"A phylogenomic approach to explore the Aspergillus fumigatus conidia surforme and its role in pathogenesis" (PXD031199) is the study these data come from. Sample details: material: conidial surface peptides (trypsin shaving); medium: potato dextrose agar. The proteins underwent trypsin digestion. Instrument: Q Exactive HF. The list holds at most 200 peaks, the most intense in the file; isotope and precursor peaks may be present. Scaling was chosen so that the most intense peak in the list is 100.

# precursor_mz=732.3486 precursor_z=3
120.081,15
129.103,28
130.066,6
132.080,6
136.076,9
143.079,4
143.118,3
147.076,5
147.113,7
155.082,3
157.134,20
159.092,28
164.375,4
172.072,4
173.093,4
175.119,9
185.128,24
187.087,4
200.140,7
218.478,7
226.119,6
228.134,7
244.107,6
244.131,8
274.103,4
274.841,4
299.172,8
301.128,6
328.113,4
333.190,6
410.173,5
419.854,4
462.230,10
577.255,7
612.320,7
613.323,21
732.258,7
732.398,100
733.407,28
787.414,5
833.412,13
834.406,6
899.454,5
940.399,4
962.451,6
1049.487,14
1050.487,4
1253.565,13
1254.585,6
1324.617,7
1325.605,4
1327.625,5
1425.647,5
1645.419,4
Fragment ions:
175.119  y1+
333.190  y3+
462.230  y4+
577.255  y5+
833.412  y8+
962.451  y9+
1049.487  y10+
1253.565  y12+
1324.617  y13+
1425.647  y14+
185.128  b2+
940.399  y19-H2O++
157.134  a2+
155.082  int. TA-H2O
173.093  int. TA
200.140  int. AK
228.134  int. IGG
244.107  int. GW
244.131  int. KD
274.103  int. GDT
299.172  int. AIGG
301.128  int. GGW
120.081  imm(F)
159.092  imm(W)
1050.487  y10+ iso1
Call: IAIGGWGDTAGFSEGAKDEASR, probability 99%
PTMs: none
Molecular formula: C94H143N27O34
Mass error: -2.3 ppm
Backbone bonds with an ion: 11 of 21
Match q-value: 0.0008
Precursor neutral mass: 2194.024 Da
Peptide ends: one end was not made by the enzyme
Stretches of unproven order: I1-A2, I3-D8, G11-F12, G15-K17, A20-S21